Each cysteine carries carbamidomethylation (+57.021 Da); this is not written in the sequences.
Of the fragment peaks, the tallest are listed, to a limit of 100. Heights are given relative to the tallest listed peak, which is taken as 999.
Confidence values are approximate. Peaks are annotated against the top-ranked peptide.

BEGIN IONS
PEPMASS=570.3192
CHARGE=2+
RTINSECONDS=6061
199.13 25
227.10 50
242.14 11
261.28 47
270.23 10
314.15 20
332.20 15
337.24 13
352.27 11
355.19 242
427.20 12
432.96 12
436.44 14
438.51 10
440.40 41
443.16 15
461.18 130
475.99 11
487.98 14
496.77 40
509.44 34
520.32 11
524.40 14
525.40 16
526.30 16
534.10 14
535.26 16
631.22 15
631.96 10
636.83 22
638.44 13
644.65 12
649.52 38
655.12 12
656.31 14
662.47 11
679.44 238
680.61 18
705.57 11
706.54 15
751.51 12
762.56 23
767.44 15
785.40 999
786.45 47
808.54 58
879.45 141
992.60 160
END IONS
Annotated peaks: y2 = 261.28, y4 = 461.18, y8 = 785.40, b2 = 227.10, b3 = 355.19, b5 = 509.44, b7 = 679.44, b8 = 808.54, b9 = 879.45, b10 = 992.60, y3-H2O = 314.15, a2 = 199.13, b7 iso1 = 680.61, y8 iso1 = 786.45
Peptide call: LLQPGGIEALE
Confidence in the match: confident, 99%
Other possibilities: nothing close
PTMs: none; Molecular formula: C51H86N12O17; Calculated monoisotopic mass: 1138.6234 Da; Error: +0.4 ppm; Protein match: Squalene epoxidase erg1 (erg1, Q9C1W3); Position in protein: 48-58; Taxon: Schizosaccharomyces pombe; Observed mass: 1138.624 Da; Order not fixed by the main ion series: P4-G5, G6-I7

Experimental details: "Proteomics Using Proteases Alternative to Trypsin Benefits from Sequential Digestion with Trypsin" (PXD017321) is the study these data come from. The sample was sourced from Schizosaccharomyces pombe OY26. Sample conditions: strain: oy26; material: whole cell lysate; extract: in-gel digest with GluC. For digestion, Glu-C was used. Instrument used: LTQ Orbitrap Elite. Fragmentation used: CID. The fragment scans are low resolution (about ±0.5 m/z).